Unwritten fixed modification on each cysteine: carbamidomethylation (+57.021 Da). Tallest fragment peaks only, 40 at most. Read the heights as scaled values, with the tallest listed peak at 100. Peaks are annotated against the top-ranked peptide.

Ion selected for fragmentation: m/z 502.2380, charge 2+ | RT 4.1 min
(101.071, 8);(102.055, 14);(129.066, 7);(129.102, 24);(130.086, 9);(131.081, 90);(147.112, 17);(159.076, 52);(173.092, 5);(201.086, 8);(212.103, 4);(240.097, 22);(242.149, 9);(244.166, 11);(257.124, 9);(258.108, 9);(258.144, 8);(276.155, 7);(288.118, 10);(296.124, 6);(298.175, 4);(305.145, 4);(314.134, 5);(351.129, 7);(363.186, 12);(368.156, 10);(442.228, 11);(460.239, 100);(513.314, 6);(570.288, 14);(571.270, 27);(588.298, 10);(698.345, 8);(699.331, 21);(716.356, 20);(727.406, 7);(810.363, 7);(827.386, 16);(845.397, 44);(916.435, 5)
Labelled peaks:
147.112  y1
276.155  y2
363.186  y3
460.239  y4
588.298  y5
716.356  y6
845.397  y7
916.435  y8
159.076  b2
288.118  b3
129.102  y1-H2O
130.086  y1-NH3
258.144  y2-H2O
442.228  y4-H2O
570.288  y5-H2O
571.270  y5-NH3
698.345  y6-H2O
699.331  y6-NH3
827.386  y7-H2O
131.081  a2
173.092  int(AE-CO)
201.086  int(AE)
240.097  int(EQ-H2O)
257.124  int(QQ)
258.108  int(EQ)
296.124  int(PSE-H2O)
314.134  int(PSE)
101.071  Q immonium
102.055  E immonium
ID: SAEQQPSEK, very strong
Chemical formula: C40H66N12O18 | Theoretical neutral mass: 1002.4618 Da | Neutral mass: 1002.461 Da

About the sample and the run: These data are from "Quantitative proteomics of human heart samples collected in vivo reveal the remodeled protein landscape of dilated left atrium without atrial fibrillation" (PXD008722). Organism(s): Homo sapiens. Peptides were generated by digestion with trypsin. The instrument was Q Exactive, and the fragmentation method was HCD.